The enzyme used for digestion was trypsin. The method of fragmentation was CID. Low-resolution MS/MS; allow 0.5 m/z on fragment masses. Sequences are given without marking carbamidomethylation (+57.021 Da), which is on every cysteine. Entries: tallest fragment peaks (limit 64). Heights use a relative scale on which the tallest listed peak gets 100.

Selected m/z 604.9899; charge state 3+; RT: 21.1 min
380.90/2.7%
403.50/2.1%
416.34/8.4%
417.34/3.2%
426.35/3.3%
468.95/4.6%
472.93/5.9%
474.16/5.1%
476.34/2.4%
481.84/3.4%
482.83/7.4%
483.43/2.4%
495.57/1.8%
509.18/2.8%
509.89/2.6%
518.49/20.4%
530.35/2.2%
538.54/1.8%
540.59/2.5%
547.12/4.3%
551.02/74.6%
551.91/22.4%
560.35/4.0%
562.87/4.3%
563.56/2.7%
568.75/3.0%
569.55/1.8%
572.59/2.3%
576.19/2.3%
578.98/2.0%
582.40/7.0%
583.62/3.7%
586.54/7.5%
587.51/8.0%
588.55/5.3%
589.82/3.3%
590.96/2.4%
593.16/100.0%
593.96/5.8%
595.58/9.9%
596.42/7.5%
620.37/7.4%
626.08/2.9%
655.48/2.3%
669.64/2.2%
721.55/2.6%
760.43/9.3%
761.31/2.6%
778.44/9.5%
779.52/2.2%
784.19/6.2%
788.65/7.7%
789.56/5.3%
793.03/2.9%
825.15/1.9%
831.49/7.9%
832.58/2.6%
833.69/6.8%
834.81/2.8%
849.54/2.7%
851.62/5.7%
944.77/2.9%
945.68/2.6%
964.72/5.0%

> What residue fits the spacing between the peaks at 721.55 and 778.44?
The difference is 56.89, which corresponds to glycine (G), residue mass 57.02.

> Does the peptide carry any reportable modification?
No, none.

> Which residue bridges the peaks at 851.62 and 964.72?
A gap of 113.10 fits leucine or isoleucine (L/I), residue mass 113.08.

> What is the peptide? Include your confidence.
1. EVNGRVPVIAGTGSNNTK - confident, 99%

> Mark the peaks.
416.34: y(9)-H2O 2+
476.34: y(4)
518.49: b(10) 2+
620.37: y(6)
655.48: b(6)
721.55: y(7)
760.43: y(8)-H2O
761.31: y(8)-H2O M+1
778.44: y(8)
779.52: y(8) M+1
849.54: y(9)
851.62: b(8)
964.72: b(9)

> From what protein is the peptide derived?
4-hydroxy-tetrahydrodipicolinate synthase (dapA, Q04796), residues 67 to 84.

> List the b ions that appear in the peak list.
b6, b8, b9 and b10.